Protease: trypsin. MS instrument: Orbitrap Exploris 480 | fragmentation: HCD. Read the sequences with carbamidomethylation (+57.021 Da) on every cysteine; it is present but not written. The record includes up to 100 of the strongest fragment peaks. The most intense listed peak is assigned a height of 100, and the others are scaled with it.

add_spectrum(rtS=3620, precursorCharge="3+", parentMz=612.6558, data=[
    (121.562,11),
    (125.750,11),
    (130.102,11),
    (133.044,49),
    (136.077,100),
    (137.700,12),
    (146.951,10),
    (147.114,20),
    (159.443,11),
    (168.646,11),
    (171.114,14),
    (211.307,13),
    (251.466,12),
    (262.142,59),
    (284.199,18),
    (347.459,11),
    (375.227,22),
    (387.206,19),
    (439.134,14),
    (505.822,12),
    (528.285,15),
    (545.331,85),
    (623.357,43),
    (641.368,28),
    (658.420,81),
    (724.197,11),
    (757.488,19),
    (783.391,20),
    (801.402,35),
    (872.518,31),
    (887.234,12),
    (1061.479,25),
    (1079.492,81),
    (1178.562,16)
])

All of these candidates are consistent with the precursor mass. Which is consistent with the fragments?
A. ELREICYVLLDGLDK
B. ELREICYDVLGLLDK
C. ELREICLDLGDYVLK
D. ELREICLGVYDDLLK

The answer is B, ELREICYDVLGLLDK. Ion matches (b and y): 7 for A, 12 for B, 4 for C and 4 for D.

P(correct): 99%
Peak identities: 147.114 = y1; 262.142 = y2; 375.227 = y3; 545.331 = y5; 658.420 = y6; 757.488 = y7; 872.518 = y8; 528.285 = b4; 641.368 = b5; 801.402 = b6; 1079.492 = b8; 1178.562 = b9; 623.357 = b5-H2O; 783.391 = b6-H2O; 1061.479 = b8-H2O; 171.114 = int. LG; 284.199 = int. LGL; 439.134 = int. CYD; 133.044 = immonium C(cam); 136.077 = immonium Y